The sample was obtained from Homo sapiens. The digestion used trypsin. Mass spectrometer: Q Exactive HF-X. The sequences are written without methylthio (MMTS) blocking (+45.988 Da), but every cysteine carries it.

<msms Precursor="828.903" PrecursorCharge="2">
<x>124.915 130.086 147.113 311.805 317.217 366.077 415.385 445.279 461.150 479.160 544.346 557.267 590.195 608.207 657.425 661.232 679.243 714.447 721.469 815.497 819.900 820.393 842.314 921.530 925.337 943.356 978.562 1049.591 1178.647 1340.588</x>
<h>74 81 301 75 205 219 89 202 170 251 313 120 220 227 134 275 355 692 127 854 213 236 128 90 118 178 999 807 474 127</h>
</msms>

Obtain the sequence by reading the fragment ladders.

The precursor appears at m/z 828.903 with charge 2+; its neutral mass is 1655.791 Da.

Reading the y ions from the C-terminus, with water plus a proton (19.018) as the start:
y1 147.113: +128.095 = K
y3 317.217: +170.104 = a gap, perhaps A + V, or G + L/I
y4 445.279: +128.062 = Q
y5 544.346: +99.067 = V
y6 657.425: +113.079 = L/I
y7 714.447: +57.022 = G
y8 815.497: +101.050 = T
y9 978.562: +163.065 = Y
y10 1049.591: +71.029 = A
y11 1178.647: +129.056 = E
From the last y ion to the intact peptide (MH+): 478.15 = a gap (residues unknown)

The b series goes from the N-terminus, and its starting value is a proton (1.007):
b? 366.077: +365.070 = a gap (residues unknown)
b? 479.160: +113.083 = L/I
b? 608.207: +129.047 = E
b? 679.243: +71.036 = A
b? 842.314: +163.071 = Y
b? 943.356: +101.042 = T
b? 1340.588: +397.232 = a gap (residues unknown)
Delta (MH+ - H2O - last b): 298.20 = a gap (residues unknown)

Putting the steps together: [365.070]LEAYTGLVQ[170.104]K. This is not a full sequence. Read L as L or I.

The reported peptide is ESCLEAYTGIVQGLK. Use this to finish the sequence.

365.070 Da is ESC(+45.99), whose residues add up to 365.072.
170.104 Da is GL, whose residues add up to 170.106.
Whole peptide: calculated 1655.790 Da, measured 1655.791.

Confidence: secure, 99%
Peak identities: 147.113 -> y1, 317.217 -> y3, 445.279 -> y4, 544.346 -> y5, 657.425 -> y6, 714.447 -> y7, 815.497 -> y8, 978.562 -> y9, 1049.591 -> y10, 1178.647 -> y11, 366.077 -> b3, 479.160 -> b4, 608.207 -> b5, 679.243 -> b6, 842.314 -> b7, 943.356 -> b8, 1340.588 -> b12, 130.086 -> y1-17, 461.150 -> b4-18, 590.195 -> b5-18, 661.232 -> b6-18, 925.337 -> b8-18, 819.900 -> prec-18^2, 820.393 -> prec-17^2